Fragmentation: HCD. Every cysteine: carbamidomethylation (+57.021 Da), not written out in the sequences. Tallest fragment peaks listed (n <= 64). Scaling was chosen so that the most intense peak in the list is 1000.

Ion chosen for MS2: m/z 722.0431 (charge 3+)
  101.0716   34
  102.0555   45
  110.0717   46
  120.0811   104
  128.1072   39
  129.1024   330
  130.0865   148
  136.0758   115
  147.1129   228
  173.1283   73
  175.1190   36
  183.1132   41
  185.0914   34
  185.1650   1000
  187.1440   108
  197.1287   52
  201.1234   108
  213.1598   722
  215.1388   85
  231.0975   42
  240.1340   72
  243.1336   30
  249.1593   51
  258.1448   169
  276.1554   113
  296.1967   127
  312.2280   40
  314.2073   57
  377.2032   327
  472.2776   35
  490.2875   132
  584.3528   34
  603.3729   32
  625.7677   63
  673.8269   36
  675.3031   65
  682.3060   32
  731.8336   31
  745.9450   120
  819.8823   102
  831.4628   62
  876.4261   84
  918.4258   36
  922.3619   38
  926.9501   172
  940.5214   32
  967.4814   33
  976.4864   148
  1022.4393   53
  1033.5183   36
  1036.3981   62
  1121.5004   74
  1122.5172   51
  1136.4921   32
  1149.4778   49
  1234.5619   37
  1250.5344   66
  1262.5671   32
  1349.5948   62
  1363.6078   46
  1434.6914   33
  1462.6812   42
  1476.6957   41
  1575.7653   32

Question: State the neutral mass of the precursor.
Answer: It is 2163.107 Da, since (m/z − 1.00728) × 3 gives that value.

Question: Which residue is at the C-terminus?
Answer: Lysine (K)

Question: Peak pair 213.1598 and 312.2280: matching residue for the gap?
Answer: The separation is 99.0682, consistent with valine (V) at residue mass 99.0684.

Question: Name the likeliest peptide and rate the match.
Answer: VLVTLYERDEDNNLLTEK
Estimated probability: 99%

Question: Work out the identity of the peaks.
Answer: y1 (147.1129); y2 (276.1554); y3 (377.2032); y4 (490.2875); y5 (603.3729); y7 (831.4628); y11++ (673.8269); y13++ (819.8823); y14++ (876.4261); y15++ (926.9501); y16++ (976.4864); b2 (213.1598); b3 (312.2280); y1-H2O (129.1024); y1-NH3 (130.0865); y2-H2O (258.1448); y4-H2O (472.2776); y16-H2O++ (967.4814); a2 (185.1650); internal-VT-CO (173.1283); internal-VT-H2O (183.1132); internal-TL-CO (187.1440); internal-TL-H2O (197.1287); internal-VT (201.1234); internal-TL (215.1388); internal-TE (231.0975); internal-LVT-H2O (296.1967); internal-LVT (314.2073); imm E (102.0555); imm Y (136.0758)

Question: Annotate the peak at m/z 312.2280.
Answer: m/z 312.2280 is due to b3, that is, the first 3 residues (VLV), charge 1+.